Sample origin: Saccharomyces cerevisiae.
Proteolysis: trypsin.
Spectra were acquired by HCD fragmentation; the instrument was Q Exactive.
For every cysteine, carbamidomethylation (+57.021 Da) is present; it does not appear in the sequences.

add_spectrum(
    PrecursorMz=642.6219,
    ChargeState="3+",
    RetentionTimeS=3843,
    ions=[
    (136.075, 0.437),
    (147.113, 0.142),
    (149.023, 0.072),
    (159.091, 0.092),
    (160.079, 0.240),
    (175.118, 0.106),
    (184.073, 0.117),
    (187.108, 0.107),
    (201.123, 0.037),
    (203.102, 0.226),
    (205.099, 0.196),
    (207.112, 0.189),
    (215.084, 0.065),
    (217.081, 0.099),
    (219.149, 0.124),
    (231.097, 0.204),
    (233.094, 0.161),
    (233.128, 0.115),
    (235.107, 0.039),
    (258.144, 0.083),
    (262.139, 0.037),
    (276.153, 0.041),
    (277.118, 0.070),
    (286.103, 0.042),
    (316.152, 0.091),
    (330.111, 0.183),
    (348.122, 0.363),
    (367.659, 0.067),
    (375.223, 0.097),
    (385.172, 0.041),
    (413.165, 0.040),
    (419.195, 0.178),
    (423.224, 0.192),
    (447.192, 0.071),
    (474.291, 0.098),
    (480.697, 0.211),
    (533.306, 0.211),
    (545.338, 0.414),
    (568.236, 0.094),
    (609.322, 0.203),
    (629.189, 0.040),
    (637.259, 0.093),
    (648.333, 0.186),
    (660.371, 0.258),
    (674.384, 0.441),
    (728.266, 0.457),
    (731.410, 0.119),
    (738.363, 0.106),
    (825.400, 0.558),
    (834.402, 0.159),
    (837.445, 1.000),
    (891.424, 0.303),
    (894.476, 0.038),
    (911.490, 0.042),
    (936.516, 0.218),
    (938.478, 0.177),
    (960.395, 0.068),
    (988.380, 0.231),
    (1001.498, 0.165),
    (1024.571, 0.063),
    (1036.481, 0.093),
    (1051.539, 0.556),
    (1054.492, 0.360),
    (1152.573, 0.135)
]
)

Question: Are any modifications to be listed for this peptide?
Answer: No reportable modification.

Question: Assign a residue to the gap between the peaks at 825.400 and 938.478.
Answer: Subtraction gives 113.078, which matches the residue mass of leucine or isoleucine (L/I) (113.084).

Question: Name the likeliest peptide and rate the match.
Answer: VTDHDCPYISESVFEK - 99%

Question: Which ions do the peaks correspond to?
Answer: 147.113 is y1+; 276.153 is y2+; 423.224 is y3+; 609.322 is y5+; 738.363 is y6+; 825.400 is y7+; 938.478 is y8+; 201.123 is b2+; 316.152 is b3+; 568.236 is b5+; 728.266 is b6+; 413.165 is b7++; 988.380 is b8+; 258.144 is y2-H2O+; 136.075 is imm Y

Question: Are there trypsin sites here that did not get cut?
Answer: Zero.

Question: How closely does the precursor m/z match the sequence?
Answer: The theoretical value, m/z 642.6244, yields a relative error of -3.9 ppm.

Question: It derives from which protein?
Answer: tRNA (guanosine(18)-2'-O)-methyltransferase (TRM3, Q07527), residues 1203 to 1218.